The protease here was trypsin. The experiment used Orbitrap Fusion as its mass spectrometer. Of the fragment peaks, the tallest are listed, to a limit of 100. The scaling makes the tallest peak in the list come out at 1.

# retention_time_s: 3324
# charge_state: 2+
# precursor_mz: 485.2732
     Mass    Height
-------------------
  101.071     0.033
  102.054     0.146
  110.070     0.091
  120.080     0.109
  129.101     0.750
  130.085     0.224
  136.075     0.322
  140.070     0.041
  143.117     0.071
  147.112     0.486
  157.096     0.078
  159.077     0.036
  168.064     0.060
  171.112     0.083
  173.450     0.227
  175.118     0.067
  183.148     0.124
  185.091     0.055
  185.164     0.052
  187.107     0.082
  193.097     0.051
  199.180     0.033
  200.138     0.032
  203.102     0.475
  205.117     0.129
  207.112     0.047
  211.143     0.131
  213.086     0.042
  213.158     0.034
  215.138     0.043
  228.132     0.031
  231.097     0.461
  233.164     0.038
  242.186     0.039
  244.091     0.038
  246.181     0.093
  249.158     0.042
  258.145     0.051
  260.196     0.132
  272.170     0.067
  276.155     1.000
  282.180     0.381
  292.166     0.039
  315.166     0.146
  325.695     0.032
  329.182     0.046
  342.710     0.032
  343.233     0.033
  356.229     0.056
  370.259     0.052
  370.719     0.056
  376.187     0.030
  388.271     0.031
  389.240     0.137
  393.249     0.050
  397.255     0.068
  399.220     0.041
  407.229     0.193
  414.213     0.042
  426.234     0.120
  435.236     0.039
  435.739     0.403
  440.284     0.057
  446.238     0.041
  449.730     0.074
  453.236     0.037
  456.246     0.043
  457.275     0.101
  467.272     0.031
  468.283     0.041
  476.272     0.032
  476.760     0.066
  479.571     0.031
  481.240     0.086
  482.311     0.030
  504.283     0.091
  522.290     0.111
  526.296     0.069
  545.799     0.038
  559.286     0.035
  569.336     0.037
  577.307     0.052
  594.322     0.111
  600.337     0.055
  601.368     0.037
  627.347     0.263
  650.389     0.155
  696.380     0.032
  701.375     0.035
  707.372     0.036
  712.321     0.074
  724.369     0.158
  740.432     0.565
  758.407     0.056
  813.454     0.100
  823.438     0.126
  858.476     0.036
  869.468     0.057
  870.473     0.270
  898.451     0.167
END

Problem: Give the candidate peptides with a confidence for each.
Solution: VGYKEFVK
How sure: almost certain

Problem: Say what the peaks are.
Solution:
- a(2), 129.101
- y(1), 147.112
- y(7)++, 435.739
- immonium Y, 136.075
- y(7), 870.473
- y(1)-NH3, 130.085
- y(6)++, 407.229
- b(6), 724.369
- y(5), 650.389
- immonium E, 102.054
- b(7), 823.438
- y(4), 522.290
- immonium F, 120.080
- y(6), 813.454
- y(2), 246.181
- y(4)-H2O, 504.283
- b(2), 157.096
- precursor-NH3++, 476.760
- b(5), 577.307
- y(3), 393.249
- a(3), 292.166
- b(5)-H2O, 559.286
- y(5)++, 325.695
- precursor-H2O++, 476.272
- int. EFV, 376.187